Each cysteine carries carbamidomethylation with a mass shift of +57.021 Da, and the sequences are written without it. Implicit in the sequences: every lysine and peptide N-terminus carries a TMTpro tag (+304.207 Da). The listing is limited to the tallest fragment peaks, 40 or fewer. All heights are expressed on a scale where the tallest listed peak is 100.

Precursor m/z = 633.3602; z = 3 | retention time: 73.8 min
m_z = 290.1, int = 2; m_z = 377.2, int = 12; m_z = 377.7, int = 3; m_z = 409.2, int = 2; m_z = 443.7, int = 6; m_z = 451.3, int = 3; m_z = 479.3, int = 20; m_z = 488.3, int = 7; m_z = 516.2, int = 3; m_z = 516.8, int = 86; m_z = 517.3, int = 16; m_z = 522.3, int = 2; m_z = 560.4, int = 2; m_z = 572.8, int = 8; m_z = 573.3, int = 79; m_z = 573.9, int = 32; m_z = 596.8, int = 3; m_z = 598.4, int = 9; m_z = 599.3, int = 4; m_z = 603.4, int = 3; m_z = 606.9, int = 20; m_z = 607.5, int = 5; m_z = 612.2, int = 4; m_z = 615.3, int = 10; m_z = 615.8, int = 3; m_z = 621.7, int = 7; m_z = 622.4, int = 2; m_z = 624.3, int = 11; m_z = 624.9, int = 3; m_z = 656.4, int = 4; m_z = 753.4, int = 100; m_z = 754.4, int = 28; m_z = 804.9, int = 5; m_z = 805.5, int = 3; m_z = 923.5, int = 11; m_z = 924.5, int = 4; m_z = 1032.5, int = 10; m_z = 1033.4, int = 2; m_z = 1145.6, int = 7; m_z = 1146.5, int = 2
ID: AALQESAGLPGPLVDR
Confidence: 90%
Formula: C77[13C]7H141N21[15N]2O26
Error: -0.3 ppm
Backbone bonds with an ion: 6 of 15
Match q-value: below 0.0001
Protein's organism: Streptomyces formicae
Measured neutral mass: 1897.059 Da
Annotated peaks: 290.1 y2; 377.2 y7 2+; 516.8 b8 2+; 560.4 b3; 573.3 b9 2+; 596.8 y12-H2O 2+; 656.4 y6; 753.4 y7; 754.4 y7 iso1; 804.9 b14 2+; 923.5 y9; 924.5 y9 iso1; 1032.5 b8; 1033.4 b8 iso1; 1145.6 b9; 1146.5 b9 iso1

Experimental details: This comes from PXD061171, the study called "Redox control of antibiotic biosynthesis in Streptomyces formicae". The biological material was derived from Streptomyces formicae. Recorded for this sample: material: whole-cell biomass; medium: SFM agar; time: 5 days growth. Proteins were cut into peptides with trypsin. Data were collected with CID fragmentation on Orbitrap Eclipse. MS2 resolution: low (0.5 m/z tolerance).